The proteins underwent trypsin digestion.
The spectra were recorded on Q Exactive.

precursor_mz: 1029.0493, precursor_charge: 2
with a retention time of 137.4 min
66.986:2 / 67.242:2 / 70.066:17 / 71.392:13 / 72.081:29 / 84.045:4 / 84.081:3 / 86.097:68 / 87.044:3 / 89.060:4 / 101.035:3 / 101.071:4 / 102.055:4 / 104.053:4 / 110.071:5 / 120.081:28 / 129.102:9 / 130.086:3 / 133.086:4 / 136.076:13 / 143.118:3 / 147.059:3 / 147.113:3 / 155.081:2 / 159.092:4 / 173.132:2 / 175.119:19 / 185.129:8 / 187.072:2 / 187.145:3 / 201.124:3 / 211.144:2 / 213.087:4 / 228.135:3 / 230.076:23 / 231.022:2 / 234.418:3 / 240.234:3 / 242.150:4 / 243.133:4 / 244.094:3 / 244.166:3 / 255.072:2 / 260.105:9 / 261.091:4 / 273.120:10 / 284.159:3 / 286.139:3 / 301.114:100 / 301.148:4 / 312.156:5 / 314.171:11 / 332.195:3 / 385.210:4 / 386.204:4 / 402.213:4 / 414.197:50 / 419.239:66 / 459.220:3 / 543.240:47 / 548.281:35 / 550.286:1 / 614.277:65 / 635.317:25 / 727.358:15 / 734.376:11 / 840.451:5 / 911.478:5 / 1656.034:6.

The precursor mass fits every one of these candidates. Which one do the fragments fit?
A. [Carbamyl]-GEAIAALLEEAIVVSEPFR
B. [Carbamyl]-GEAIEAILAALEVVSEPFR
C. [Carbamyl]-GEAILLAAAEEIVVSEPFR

B, i.e. [Carbamyl]-GEAIEAILAALEVVSEPFR. b and y ions matched to peaks: 10 for A, 14 for B and 9 for C.

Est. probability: 90%
Peak assignments:
  175.119 y1
  419.239 y3
  548.281 y4
  635.317 y5
  734.376 y6
  101.035 b1
  230.076 b2
  301.114 b3
  414.197 b4
  543.240 b5
  614.277 b6
  727.358 b7
  840.451 b8
  911.478 b9
  402.213 y3-NH3
  273.120 a3
  386.204 a4
  185.129 int(AI)
  243.133 int(IE)
  314.171 int(EAI)
  385.210 int(AIEA)
  70.066 imm P
  72.081 imm V
  84.045 imm E-H2O
  86.097 imm L/I
  102.055 imm E
  120.081 imm F